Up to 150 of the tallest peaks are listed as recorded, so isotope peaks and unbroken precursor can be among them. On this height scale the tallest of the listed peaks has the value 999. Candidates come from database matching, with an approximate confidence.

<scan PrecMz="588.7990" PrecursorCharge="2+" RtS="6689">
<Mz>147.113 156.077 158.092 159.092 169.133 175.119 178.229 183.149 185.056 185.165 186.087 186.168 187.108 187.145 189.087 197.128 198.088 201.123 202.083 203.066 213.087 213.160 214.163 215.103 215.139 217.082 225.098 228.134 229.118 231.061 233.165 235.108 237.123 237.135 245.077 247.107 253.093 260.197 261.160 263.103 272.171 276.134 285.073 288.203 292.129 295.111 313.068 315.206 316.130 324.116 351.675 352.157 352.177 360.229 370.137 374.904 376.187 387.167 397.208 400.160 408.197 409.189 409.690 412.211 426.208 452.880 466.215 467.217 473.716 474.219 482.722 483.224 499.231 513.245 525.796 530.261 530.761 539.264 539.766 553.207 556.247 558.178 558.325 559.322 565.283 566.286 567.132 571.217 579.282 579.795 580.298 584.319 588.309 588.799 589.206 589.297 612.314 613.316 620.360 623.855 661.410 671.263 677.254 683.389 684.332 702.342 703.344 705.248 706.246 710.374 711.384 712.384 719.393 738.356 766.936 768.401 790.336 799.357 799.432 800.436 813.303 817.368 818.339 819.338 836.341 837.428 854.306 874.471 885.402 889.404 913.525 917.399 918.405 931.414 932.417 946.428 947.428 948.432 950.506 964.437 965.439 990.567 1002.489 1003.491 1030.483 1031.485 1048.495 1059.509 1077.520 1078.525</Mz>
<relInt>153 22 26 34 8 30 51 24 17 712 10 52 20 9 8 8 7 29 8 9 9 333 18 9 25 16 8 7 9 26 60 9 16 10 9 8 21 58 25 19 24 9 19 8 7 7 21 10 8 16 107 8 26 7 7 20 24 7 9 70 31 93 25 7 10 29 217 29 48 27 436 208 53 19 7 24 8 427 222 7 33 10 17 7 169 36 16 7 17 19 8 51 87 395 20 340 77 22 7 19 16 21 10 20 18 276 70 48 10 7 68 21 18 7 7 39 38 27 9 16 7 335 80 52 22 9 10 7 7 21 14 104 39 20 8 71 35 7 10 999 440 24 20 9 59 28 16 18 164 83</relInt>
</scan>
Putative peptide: VLFDHVGC[Methylthio]LK
Chance of being right: 0.99
Close rivals: none close
Modified residues: methylthio (MMTS) blocking on C8
Source protein: DNA topoisomerase 2-alpha (Top2a, Q01320)
Protein positions: 1000-1009
Taxon: Mus musculus
Specificity: one end was not made by the enzyme
Residues the ladder does not order: none
Identified fragments:
| m/z | ion |
|---|---|
| 147.113 | y1 |
| 185.165 | a2 |
| 186.168 | a2 isotope |
| 213.160 | b2 |
| 214.163 | b2 isotope |
| 225.098 | DH-CO internal |
| 233.165 | LF-CO internal |
| 235.108 | FD-CO internal |
| 237.135 | HV internal |
| 253.093 | DH internal |
| 260.197 | y2 |
| 261.160 | LF internal |
| 263.103 | FD internal |
| 351.675 | y6^2 |
| 352.177 | y6^2 isotope |
| 360.229 | b3 |
| 376.187 | LFD internal |
| 400.160 | FDH internal |
| 409.189 | y3 |
| 466.215 | y4 |
| 467.217 | y4 isotope |
| 473.716 | y8-H2O^2 |
| 474.219 | y8-H2O^2 isotope |
| 482.722 | y8^2 |
| 483.224 | y8^2 isotope |
| 499.231 | FDHV internal |
| 513.245 | LFDH internal |
| 530.261 | y9-H2O^2 |
| 530.761 | y9-H2O^2 isotope |
| 539.264 | y9^2 |
| 539.766 | y9^2 isotope |
| 565.283 | y5 |
| 566.286 | y5 isotope |
| 579.795 | parent-H2O^2 |
| 580.298 | parent-H2O^2 isotope |
| 584.319 | a5 |
| 588.799 | parent^2 |
| 589.297 | parent^2 isotope |
| 612.314 | b5 |
| 613.316 | b5 isotope |
| 683.389 | a6 |
| 702.342 | y6 |
| 703.344 | y6 isotope |
| 711.384 | b6 |
| 712.384 | b6 isotope |
| 768.401 | b7 |
| 799.357 | y7-H2O |
| 817.368 | y7 |
| 889.404 | a8 |
| 917.399 | b8 |
| 918.405 | b8 isotope |
| 946.428 | y8-H2O |
| 947.428 | y8-H2O isotope |
| 948.432 | y8-H2O 2nd isotope |
| 964.437 | y8 |
| 965.439 | y8 isotope |
| 1002.489 | a9 |
| 1003.491 | a9 isotope |
| 1030.483 | b9 |
| 1031.485 | b9 isotope |
| 1059.509 | y9-H2O |
| 1077.520 | y9 |
| 1078.525 | y9 isotope |

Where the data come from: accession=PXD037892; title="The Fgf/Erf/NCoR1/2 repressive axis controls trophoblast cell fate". The sample material stems from Mus musculus. Anti-FLAG M2 co-immunoprecipitation from nuclear extracts of Tbl1x-3xFlag trophoblast stem cells; on-bead trypsin/LysC digestion; nano RSLC coupled to Orbitrap Fusion Lumos or Q Exactive HF. Sample details: strain: TSGFP trophoblast stem cell line; material: trophoblast stem cells; genotype: Tbl1x-3xFlag overexpression; treatment: PD0325901; dose: 3 µM; extract: anti-FLAG co-immunoprecipitation of nuclear extract, on-bead digest; method: Orbitrap Fusion Lumos. The proteins had been digested by trypsin. How were the ions fragmented? By HCD.